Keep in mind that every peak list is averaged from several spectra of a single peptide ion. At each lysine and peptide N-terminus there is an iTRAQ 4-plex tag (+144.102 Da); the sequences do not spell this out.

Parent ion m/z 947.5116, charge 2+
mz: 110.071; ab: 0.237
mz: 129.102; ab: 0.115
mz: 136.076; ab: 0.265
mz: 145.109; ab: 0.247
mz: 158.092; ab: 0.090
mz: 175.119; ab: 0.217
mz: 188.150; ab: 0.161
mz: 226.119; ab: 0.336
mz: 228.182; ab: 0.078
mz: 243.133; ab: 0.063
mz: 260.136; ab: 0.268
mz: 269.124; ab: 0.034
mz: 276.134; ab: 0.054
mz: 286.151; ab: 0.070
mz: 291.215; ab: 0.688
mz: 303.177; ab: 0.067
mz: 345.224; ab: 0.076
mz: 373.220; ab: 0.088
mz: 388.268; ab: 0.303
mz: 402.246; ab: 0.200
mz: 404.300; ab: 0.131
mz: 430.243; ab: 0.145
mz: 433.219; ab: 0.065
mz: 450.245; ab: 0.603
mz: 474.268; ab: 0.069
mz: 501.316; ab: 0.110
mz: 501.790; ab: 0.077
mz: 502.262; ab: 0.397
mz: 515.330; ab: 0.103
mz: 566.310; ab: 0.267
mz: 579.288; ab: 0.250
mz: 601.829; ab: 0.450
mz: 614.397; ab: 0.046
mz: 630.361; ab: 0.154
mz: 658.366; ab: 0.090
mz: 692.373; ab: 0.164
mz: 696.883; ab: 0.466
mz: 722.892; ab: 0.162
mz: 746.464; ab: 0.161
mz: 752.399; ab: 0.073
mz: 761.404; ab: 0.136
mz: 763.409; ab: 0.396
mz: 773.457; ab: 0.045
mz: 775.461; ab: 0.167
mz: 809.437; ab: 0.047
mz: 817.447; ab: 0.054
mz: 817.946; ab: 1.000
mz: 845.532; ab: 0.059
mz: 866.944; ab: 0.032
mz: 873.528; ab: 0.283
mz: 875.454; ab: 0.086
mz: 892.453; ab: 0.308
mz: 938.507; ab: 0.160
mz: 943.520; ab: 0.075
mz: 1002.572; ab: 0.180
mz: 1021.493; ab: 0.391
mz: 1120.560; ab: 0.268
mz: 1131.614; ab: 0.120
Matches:
  DIEKVEEAIEFQR | confident
PTMs: only the fixed ones
Elemental formula: C78[13C]6H136N20[15N]2O27
Theoretical neutral mass: 1893.0087 Da
Matched intensity: 73%
Bond coverage: 12 of 12
Stretches of unproven order: none
Fragment annotation:
whole tag	145.109
y1-NH3+	158.092
y1+	175.119
internal-IE	243.133
b1+	260.136
internal-FQ	276.134
y2-NH3+	286.151
y2+	303.177
a2+	345.224
b2+	373.220
internal-EK	402.246
y3-NH3+	433.219
y3+	450.245
a3+	474.268
internal-EKV	501.316
b6++	501.790
b3+	502.262
internal-IEK	515.330
b7++	566.310
y4+	579.288
b8++	601.829
internal-IEKV	614.397
internal-EKVE	630.361
b9++	658.366
y5+	692.373
y10++	696.883
b10++	722.892
y11-H2O++	752.399
y11++	761.404
y6+	763.409
y12-NH3++	809.437
y12++	817.946
a5+	845.532
b5+	873.528
y7+	892.453
precursor-H2O++	938.507
b6+	1002.572
y8+	1021.493
y9+	1120.560
b7+	1131.614

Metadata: The sample was prepared from Plasmodium falciparum. Peptide fragmentation: HCD.